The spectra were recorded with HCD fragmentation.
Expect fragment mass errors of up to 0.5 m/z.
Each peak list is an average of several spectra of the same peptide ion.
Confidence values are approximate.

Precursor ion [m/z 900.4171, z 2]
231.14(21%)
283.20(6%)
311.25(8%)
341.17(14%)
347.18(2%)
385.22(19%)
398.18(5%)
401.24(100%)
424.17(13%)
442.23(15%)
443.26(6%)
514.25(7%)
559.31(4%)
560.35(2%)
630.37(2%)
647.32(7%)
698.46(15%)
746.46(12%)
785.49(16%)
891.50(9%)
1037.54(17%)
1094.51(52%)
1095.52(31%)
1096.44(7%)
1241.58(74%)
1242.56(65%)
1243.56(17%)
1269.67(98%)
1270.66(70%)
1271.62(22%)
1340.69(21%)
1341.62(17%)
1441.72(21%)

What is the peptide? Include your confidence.
1) TEGATVFGYQVMDPER [secure]

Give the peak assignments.
231.14 = b2, 341.17 = b4-18, 401.24 = y3, 442.23 = b5-18, 443.26 = b5-18 13C, 559.31 = b6, 630.37 = y5-17, 647.32 = y5, 746.46 = y6, 785.49 = y14^2, 891.50 = precursor-18^2, 1037.54 = y8, 1094.51 = y9, 1095.52 = y9 13C, 1241.58 = y10, 1242.56 = y10 13C, 1340.69 = y11, 1341.62 = y11 13C, 1441.72 = y12

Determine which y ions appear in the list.
y3, y5, y6, y8, y9, y10, y11, y12 and y14.

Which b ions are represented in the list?
b2 and b6.